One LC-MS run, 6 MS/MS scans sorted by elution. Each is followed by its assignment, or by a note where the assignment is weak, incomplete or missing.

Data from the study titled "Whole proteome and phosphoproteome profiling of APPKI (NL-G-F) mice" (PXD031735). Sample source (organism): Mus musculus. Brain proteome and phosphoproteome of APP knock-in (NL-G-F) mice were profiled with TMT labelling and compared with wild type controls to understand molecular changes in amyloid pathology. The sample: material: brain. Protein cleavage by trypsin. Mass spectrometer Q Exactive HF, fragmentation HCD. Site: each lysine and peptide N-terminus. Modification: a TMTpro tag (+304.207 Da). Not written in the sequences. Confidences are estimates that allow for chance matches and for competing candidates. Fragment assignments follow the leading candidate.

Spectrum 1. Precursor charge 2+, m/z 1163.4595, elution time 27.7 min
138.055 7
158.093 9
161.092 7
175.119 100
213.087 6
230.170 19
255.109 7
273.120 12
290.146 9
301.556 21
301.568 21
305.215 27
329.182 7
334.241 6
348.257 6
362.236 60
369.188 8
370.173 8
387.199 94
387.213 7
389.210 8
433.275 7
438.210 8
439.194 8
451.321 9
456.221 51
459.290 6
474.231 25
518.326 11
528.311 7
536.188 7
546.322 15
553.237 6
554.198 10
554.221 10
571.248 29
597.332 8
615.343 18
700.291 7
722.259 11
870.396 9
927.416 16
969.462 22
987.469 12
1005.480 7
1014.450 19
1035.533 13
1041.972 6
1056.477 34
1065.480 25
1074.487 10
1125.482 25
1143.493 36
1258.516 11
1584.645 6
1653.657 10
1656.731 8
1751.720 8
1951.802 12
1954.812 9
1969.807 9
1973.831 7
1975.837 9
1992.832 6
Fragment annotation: 175.12 [y1 +R]; 290.15 [y2 +D]; 387.20 [y3 +P]; 554.20 [y4 +S(ph)]; 362.24 [b1 +G]; 459.29 [b2 +P]; 546.32 [b3 +S]; 158.09 [y1-NH3]; 273.12 [y2-NH3]; 369.19 [y3-H2O]; 370.17 [y3-NH3]; 456.22 [y4-H3PO4]; 536.19 [y4-H2O]; 571.25 [y5-H3PO4]; 700.29 [y6-H3PO4]; 870.40 [y8-H3PO4]; 927.42 [y9-H3PO4]; 1014.45 [y10-H3PO4]; 1143.49 [y11-H3PO4]; 1258.52 [y12-H3PO4]; 528.31 [b3-H2O]; 615.34 [b4-H3PO4]; 987.47 [b7-H3PO4]; 334.24 [a1]; 518.33 [a3]; 213.09 [PD internal]; 305.22 [tag ion]
Assignment: GPSS(ph)QEDESGGLEDS(ph)PDR
ID confidence: 0.95
Close rivals: n/a
Error: +1.6 ppm; Backbone bonds with an ion: 7 of 17; Measured neutral mass: 2324.904 Da; Residues whose order the peaks leave open: S4-D14

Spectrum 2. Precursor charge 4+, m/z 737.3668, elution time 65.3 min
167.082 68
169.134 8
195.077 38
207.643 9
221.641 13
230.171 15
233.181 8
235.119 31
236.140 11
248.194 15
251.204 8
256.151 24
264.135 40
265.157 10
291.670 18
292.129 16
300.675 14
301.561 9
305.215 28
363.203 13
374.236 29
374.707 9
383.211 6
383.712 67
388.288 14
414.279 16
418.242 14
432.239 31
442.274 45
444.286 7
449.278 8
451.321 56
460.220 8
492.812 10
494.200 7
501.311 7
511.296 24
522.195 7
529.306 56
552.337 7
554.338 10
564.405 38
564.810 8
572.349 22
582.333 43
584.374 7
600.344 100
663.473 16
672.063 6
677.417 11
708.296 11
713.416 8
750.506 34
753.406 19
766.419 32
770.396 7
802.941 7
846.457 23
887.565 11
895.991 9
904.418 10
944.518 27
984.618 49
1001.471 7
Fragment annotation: 451.32 [y1 +K]; 564.41 [y2 +L]; 663.47 [y3 +V]; 750.51 [y4 +S]; 887.57 [y5 +H]; 444.29 [y5²⁺]; 984.62 [y6 +P]; 492.81 [y6²⁺]; 442.27 [b1 +H]; 221.64 [b1²⁺]; 529.31 [b2 +S]; 265.16 [b2²⁺]; 600.34 [b3 +A]; 300.68 [b3²⁺]; 552.34 [y7-H2O²⁺]; 753.41 [y11-H3PO4²⁺]; 802.94 [y12-H3PO4²⁺]; 846.46 [y13-H3PO4²⁺]; 895.99 [y14-H3PO4²⁺]; 944.52 [y15-H3PO4²⁺]; 511.30 [b2-H2O]; 256.15 [b2-H2O²⁺]; 582.33 [b3-H2O]; 291.67 [b3-H2O²⁺]; 766.42 [b5-H3PO4]; 383.71 [b5-H3PO4²⁺]; 432.24 [b6-H3PO4²⁺]; 414.28 [a1]; 501.31 [a2]; 572.35 [a3]; 235.12 [HP internal]; 305.22 [tag ion]
Assignment: HSAPS(ph)PPVSVGS(ph)EEHPHSVLK
ID confidence: 0.95
Close rivals: n/a
Error: +1.6 ppm; Backbone bonds with an ion: 9 of 20; Measured neutral mass: 2945.438 Da; Residues whose order the peaks leave open: P4-H15

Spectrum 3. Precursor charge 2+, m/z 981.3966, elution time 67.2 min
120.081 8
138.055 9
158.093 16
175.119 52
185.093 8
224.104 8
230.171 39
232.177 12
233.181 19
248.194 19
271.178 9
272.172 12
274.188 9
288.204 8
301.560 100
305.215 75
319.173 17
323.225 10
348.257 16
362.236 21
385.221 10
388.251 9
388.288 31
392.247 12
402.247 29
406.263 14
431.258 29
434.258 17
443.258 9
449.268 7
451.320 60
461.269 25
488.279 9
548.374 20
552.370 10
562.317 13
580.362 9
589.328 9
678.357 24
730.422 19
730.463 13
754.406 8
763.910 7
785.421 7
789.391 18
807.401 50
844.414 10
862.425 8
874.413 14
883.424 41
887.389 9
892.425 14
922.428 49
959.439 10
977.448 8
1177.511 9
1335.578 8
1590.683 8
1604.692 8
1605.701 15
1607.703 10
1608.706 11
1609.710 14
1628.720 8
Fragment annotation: 175.12 [y1 +R]; 288.20 [y2 +L]; 402.25 [y3 +N]; 678.36 [y5 +FE]; 807.40 [y6 +E]; 922.43 [y7 +D]; 362.24 [b1 +G]; 158.09 [y1-NH3]; 271.18 [y2-NH3]; 385.22 [y3-NH3]; 789.39 [y6-H2O]; 1177.51 [y10-H3PO4]; 1335.58 [y12-H3PO4]; 431.26 [b2-H3PO4]; 488.28 [b3-H3PO4]; 589.33 [b4-H3PO4]; 120.08 [imm F]; 305.22 [tag ion]
Assignment: GS(ph)GTAS(ph)DDEFENLR
ID confidence: 0.80
Close rivals: GSGT(ph)AS(ph)DDEFENLR (0.20)
Measured neutral mass: 1960.779 Da

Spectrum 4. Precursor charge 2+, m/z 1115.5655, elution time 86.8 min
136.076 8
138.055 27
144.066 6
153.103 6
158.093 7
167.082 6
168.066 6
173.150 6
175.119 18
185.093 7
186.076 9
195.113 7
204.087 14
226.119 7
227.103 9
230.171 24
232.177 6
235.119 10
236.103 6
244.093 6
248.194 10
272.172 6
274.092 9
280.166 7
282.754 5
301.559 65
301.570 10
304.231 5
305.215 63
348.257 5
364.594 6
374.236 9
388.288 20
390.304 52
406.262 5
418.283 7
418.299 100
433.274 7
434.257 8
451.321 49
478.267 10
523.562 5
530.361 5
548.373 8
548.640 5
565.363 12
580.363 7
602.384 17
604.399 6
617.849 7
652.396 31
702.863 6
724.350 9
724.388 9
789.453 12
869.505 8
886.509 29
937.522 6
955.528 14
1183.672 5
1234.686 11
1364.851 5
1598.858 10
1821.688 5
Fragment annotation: 451.32 [y1 +K]; 565.36 [y2 +N]; 652.40 [y3 +S]; 789.45 [y4 +H]; 886.51 [y5 +P]; 418.30 [b1 +L]; 602.38 [b3 +PS]; 955.53 [y6-H3PO4]; 869.51 [b6-H3PO4]; 390.30 [a1]; 305.22 [tag ion]
Assignment: LPSPTS(ph)PLS(ph)PHSNK
ID confidence: 0.70
Close rivals: LPSPT(ph)SPLS(ph)PHSNK (0.25)
Measured neutral mass: 2229.116 Da

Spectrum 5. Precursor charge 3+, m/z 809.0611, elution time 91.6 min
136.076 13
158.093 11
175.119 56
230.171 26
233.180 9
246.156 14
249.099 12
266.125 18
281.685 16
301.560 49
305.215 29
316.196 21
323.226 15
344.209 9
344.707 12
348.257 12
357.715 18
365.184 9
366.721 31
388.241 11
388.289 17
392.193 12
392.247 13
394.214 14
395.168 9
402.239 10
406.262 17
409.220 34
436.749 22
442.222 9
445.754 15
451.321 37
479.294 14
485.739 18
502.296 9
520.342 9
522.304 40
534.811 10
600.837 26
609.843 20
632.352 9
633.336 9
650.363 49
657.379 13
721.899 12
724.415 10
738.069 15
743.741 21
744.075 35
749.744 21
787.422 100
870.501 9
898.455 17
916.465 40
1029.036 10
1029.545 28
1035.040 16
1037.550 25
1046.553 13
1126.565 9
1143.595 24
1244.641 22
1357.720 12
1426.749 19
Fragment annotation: 175.12 [y1 +R]; 246.16 [y2 +A]; 409.22 [y3 +Y]; 522.30 [y4 +I]; 650.36 [y5 +Q]; 787.42 [y6 +H]; 394.21 [y6²⁺]; 916.47 [y7 +E]; 1029.55 [y8 +L]; 1143.60 [y9 +N]; 1244.64 [y10 +T]; 1357.72 [y11 +L]; 406.26 [b1 +T]; 281.69 [b2²⁺ +R]; 365.18 [b3²⁺ +S(ph)]; 158.09 [y1-NH3]; 392.19 [y3-NH3]; 633.34 [y5-NH3]; 898.46 [y7-H2O]; 1126.57 [y9-NH3]; 1426.75 [y12-H3PO4]; 316.20 [b3-H3PO4²⁺]; 366.72 [b4-H3PO4²⁺]; 402.24 [b5-H3PO4²⁺]; 442.22 [b5-H2O²⁺]; 485.74 [b6-H3PO4²⁺]; 266.13 [HQ internal]; 395.17 [EHQ internal]; 136.08 [imm Y]; 305.22 [tag ion]
Assignment: TRS(ph)TAS(ph)LTNLEHQIYAR
ID confidence: 0.90
Close rivals: n/a
Error: +3.7 ppm; Backbone bonds with an ion: 14 of 16; Measured neutral mass: 2424.161 Da; Residues whose order the peaks leave open: T4-S6

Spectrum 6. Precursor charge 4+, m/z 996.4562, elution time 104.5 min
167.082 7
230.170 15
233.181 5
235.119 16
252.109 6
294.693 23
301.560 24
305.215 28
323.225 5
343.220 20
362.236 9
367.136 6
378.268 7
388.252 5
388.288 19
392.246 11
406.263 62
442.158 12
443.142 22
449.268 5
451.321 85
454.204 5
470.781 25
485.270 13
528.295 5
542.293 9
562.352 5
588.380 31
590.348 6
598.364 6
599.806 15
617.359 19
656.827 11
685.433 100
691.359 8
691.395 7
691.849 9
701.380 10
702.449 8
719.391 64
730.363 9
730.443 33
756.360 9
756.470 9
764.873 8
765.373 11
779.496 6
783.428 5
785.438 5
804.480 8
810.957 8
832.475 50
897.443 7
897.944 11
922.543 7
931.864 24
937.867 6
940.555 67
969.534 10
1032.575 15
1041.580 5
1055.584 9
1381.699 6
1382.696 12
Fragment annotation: 451.32 [y1 +K]; 588.38 [y2 +H]; 294.69 [y2²⁺]; 685.43 [y3 +P]; 343.22 [y3²⁺]; 756.47 [y4 +A]; 940.56 [y6 +PS]; 470.78 [y6²⁺]; 1055.58 [y7 +D]; 528.30 [y7²⁺]; 1381.70 [y10 +PND]; 691.36 [y10²⁺]; 406.26 [b1 +T]; 590.35 [b3 +PS]; 719.39 [b4 +E]; 832.48 [b5 +L]; 969.53 [b6 +H]; 485.27 [b6²⁺]; 542.29 [b7²⁺ +N]; 599.81 [b8²⁺ +D]; 656.83 [b9²⁺ +N]; 730.36 [b10²⁺ +F]; 922.54 [y6-H2O]; 701.38 [b4-H2O]; 764.87 [b11-H3PO4²⁺]; 378.27 [a1]; 562.35 [a3]; 691.40 [a4]; 804.48 [a5]; 235.12 [HP internal]; 252.11 [HN internal]; 367.14 [HND internal]; 442.16 [PNDD internal]; 305.22 [tag ion]; 765.37 [b11-H3PO4²⁺ iso1]
Assignment: TPSELHNDNFS(ph)LS(ph)TIAEGSHPNDDPSAPHK
ID confidence: 0.35
Close rivals: TPSELHNDNFS(ph)LSTIAEGS(ph)HPNDDPSAPHK (0.25); TPSELHNDNFS(ph)LST(ph)IAEGSHPNDDPSAPHK (0.25)
Measured neutral mass: 3981.796 Da